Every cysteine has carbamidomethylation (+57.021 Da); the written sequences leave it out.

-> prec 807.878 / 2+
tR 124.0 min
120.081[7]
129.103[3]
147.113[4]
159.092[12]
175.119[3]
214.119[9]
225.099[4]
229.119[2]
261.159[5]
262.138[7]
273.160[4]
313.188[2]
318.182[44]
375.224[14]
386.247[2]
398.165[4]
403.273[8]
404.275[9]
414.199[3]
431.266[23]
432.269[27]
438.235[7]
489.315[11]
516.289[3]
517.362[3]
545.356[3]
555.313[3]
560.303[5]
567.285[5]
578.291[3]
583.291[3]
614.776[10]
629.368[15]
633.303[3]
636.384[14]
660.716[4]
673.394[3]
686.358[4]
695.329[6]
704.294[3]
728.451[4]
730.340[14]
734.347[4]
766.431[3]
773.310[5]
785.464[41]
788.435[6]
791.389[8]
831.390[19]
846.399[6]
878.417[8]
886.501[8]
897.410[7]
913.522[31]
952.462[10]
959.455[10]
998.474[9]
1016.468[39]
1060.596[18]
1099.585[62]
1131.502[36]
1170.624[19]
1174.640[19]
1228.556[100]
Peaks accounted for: 147.113 y1 +K | 438.235 y4 +GSF | 567.285 y5 +E | 730.340 y6 +Y | 831.390 y7 +T | 959.455 y8 +Q | 1016.468 y9 +G | 1131.502 y10 +D | 1228.556 y11 +P | 614.776 y11^2+ | 129.103 y1-H2O | 998.474 y9-H2O | 398.165 int PDGQ | 120.081 Imm-F | 159.092 Imm-W
Best match: LSWPDGQTYEGSFK [confident]
Modified residues: none; Intensity explained: 35%; Bond coverage: 9 of 13; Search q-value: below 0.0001; Protein match: MORN repeat-containing protein (BN1205_097320, B6K916); Organism: Toxoplasma gondii; Precursor neutral mass: 1613.741 Da

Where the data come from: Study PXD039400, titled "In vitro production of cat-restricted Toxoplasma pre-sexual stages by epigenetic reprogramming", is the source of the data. Organisms in this study: Homo sapiens and Toxoplasma gondii RH. The digest was prepared with trypsin. Recorded on Q Exactive HF.